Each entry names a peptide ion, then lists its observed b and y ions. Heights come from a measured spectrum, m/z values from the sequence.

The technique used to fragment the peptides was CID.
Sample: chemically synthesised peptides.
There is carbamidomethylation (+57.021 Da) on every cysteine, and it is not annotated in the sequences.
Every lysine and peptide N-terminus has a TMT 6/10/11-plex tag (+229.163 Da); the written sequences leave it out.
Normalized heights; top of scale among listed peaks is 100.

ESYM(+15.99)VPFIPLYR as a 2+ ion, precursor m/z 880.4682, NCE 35
359.2128 <15> <b1>
446.2448 <12> <b2>
548.3191 <69> <y4>
576.3177 <22> <y9^2>
609.3082 <22> <b3>
657.8494 <1> <y10^2>
661.4032 <17> <y5>
756.3436 <27> <b4>
808.4716 <4> <y6>
855.4120 <61> <b5>
905.5244 <100> <y7>
952.4647 <1> <b6>
1004.5928 <20> <y8>
1099.5332 <23> <b7>
1151.6282 <12> <y9>
1212.6172 <51> <b8>
1314.6915 <5> <y10>
1401.7235 <20> <y11>
1585.8174 <10> <b11>

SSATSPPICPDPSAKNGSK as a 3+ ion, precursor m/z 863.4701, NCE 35
475.2714 <2> <b3>
520.3292 <1> <y3>
531.8372 <2> <y6^2>
575.3532 <1> <y7^2>
576.3190 <3> <b4>
623.8796 <100> <y8^2>
634.3721 <2> <y4>
663.3511 <9> <b5>
681.3931 <2> <y9^2>
729.9195 <6> <y10^2>
809.9348 <4> <y11^2>
915.0032 <2> <y13^2>
963.5296 <15> <y14^2>
970.5406 <3> <b8>
1007.0456 <2> <y15^2>
1057.5695 <1> <y16^2>
1093.0880 <3> <y17^2>
1130.5713 <3> <b9>
1246.7520 <4> <y8>
1342.6510 <19> <b11>
1458.8317 <2> <y10>

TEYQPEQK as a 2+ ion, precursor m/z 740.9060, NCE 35
331.2179 <13> <b1>
376.2757 <19> <y1>
460.2605 <48> <b2>
504.3343 <37> <y2>
575.8007 <2> <y7^2>
623.3238 <49> <b3>
633.3769 <7> <y3>
730.4297 <100> <y4>
751.3824 <80> <b4>
848.4351 <2> <b5>
858.4882 <17> <y5>
977.4777 <30> <b6>
1021.5516 <42> <y6>
1105.5364 <13> <b7>
1150.5941 <17> <y7>

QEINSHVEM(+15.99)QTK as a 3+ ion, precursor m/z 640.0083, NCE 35
239.1653 <8> <y2^2>
376.2757 <32> <y1>
469.7483 <76> <b6^2>
477.3234 <44> <y2>
487.2714 <12> <b2>
490.7679 <8> <y6^2>
519.2825 <80> <b7^2>
559.2973 <8> <y7^2>
583.8038 <100> <b8^2>
600.3555 <8> <b3>
602.8133 <8> <y8^2>
605.3820 <36> <y3>
657.3215 <24> <b9^2>
714.3984 <12> <b4>
716.3768 <8> <y10^2>
721.3508 <24> <b10^2>
752.4174 <32> <y4>
771.8746 <12> <b11^2>
801.4304 <24> <b5>
881.4600 <76> <y5>
938.4893 <20> <b6>
980.5284 <16> <y6>
1037.5577 <8> <b7>

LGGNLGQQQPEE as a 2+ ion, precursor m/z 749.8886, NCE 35
343.2543 <3> <b1>
374.1558 <55> <y3>
502.2144 <8> <y4>
571.3401 <2> <b4>
630.2729 <6> <y5>
684.4242 <11> <b5>
815.3530 <4> <y7>
869.5042 <10> <b7>
928.4371 <2> <y8>
997.5628 <18> <b8>
1042.4800 <1> <y9>
1125.6213 <100> <b9>
1156.5229 <2> <y11>

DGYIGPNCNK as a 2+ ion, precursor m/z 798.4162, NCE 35
345.1971 <23> <b1>
376.2757 <7> <y1>
402.2186 <10> <b2>
490.3187 <6> <y2>
565.2819 <58> <b3>
650.3493 <25> <y3>
678.3660 <48> <b4>
735.3875 <25> <b5>
764.3922 <4> <y4>
832.4402 <1> <b6>
861.4450 <32> <y5>
918.4665 <100> <y6>
946.4832 <5> <b7>
1031.5505 <30> <y7>
1106.5138 <3> <b8>
1194.6139 <5> <y8>
1220.5568 <7> <b9>
1251.6354 <37> <y9>

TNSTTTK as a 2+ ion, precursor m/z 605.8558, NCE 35
331.2179 <40> <b1>
376.2757 <93> <y1>
445.2608 <37> <b2>
477.3234 <63> <y2>
532.2928 <47> <b3>
578.3711 <80> <y3>
633.3405 <30> <b4>
679.4188 <57> <y4>
734.3882 <30> <b5>
766.4508 <67> <y5>
835.4359 <27> <b6>
880.4937 <100> <y6>

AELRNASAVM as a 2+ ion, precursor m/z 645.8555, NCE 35
249.1267 <3> <y2>
301.2073 <4> <b1>
407.1959 <7> <y4>
430.2499 <25> <b2>
431.2342 <3> <y8^2>
442.7612 <5> <b6^2>
478.2330 <6> <y5>
486.2772 <12> <b7^2>
495.7555 <3> <y9^2>
521.7958 <58> <b8^2>
543.3340 <3> <b3>
571.3300 <100> <b9^2>
592.2759 <3> <y6>
699.4351 <2> <b4>
748.3770 <2> <y7>
813.4780 <2> <b5>
861.4611 <21> <y8>
884.5151 <2> <b6>
971.5472 <1> <b7>
990.5037 <4> <y9>
1042.5842 <8> <b8>
1141.6527 <3> <b9>

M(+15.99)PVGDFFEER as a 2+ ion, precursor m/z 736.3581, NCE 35
304.1616 <36> <y2>
377.2056 <30> <b1>
433.2041 <1> <y3>
548.2589 <2> <y9^2>
573.3268 <5> <b3>
580.2725 <2> <y4>
727.3409 <100> <y5>
745.3752 <31> <b5>
842.3679 <2> <y6>
892.4436 <6> <b6>
899.3893 <7> <y7>
998.4578 <1> <y8>
1039.5120 <6> <b7>
1095.5105 <72> <y9>
1168.5546 <28> <b8>
1297.5972 <10> <b9>

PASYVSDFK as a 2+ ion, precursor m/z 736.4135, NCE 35
376.2757 <9> <y1>
398.2601 <10> <b2>
485.2921 <12> <b3>
523.3442 <100> <y2>
638.3711 <6> <y3>
648.3555 <18> <b4>
725.4031 <16> <y4>
747.4238 <12> <b5>
824.4716 <12> <y5>
834.4559 <5> <b6>
949.4828 <79> <b7>
987.5349 <10> <y6>
1074.5669 <11> <y7>
1096.5513 <6> <b8>
1145.6040 <3> <y8>

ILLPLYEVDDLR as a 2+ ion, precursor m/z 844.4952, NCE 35
288.2030 <38> <y2>
343.2543 <27> <b1>
403.2299 <10> <y3>
455.2193 <4> <y7^2>
456.3383 <49> <b2>
569.4224 <64> <b3>
617.3253 <10> <y5>
666.4752 <1> <b4>
746.3679 <3> <y6>
779.5592 <12> <b5>
909.4312 <5> <y7>
942.6226 <8> <b6>
1022.5153 <3> <y8>
1071.6652 <15> <b7>
1119.5681 <100> <y9>
1170.7335 <5> <b8>
1232.6521 <24> <y10>
1285.7605 <16> <b9>
1345.7362 <33> <y11>
1400.7875 <54> <b10>
1513.8715 <3> <b11>

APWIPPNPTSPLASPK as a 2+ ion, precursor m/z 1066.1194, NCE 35
301.2073 <3> <b1>
376.2757 <2> <y1>
398.2601 <2> <b2>
473.3285 <9> <y2>
560.3605 <5> <y3>
584.3394 <20> <b3>
631.3976 <3> <y4>
669.3849 <23> <y11^2>
697.4235 <67> <b4>
717.9113 <38> <y12^2>
774.4534 <3> <y13^2>
794.4763 <2> <b5>
841.5345 <10> <y6>
916.0194 <13> <y15^2>
928.5665 <4> <y7>
1005.5719 <6> <b7>
1029.6141 <1> <y8>
1126.6670 <13> <y9>
1203.6724 <1> <b9>
1240.7098 <6> <y10>
1290.7043 <5> <b10>
1337.7626 <5> <y11>
1434.8154 <100> <y12>
1547.8994 <2> <y13>
1571.8783 <2> <b13>
1658.9104 <4> <b14>
1831.0315 <4> <y15>